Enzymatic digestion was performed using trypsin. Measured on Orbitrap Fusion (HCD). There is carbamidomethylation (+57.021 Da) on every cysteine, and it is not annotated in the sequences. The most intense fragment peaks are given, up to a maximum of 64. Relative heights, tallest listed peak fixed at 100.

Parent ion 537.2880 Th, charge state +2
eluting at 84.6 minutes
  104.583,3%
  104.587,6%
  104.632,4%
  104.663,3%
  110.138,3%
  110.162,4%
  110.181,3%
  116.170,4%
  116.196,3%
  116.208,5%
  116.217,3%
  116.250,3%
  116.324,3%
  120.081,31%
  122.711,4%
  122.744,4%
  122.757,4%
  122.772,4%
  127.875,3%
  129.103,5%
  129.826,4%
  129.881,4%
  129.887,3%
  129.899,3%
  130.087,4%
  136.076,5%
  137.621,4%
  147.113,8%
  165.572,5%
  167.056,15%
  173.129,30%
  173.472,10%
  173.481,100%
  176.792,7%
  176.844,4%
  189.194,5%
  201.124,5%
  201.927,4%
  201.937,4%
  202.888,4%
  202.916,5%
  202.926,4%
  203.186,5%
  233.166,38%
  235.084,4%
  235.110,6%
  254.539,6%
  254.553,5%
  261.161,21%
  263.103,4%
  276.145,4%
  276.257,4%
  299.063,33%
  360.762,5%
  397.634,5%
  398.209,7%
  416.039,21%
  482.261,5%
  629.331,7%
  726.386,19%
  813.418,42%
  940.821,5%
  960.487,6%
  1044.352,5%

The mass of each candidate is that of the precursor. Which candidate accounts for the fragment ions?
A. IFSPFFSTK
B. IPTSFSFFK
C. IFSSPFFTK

IFSPFFSTK, labeled A.

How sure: 99%
Identified fragments: imm. F (120.08), y1-H2O (129.10), y1-NH3 (130.09), y1 (147.11), a2 (233.17), b2 (261.16), y7-H2O++ (398.21), y4 (482.26), y5 (629.33), y6 (726.39), y7 (813.42), y8 (960.49)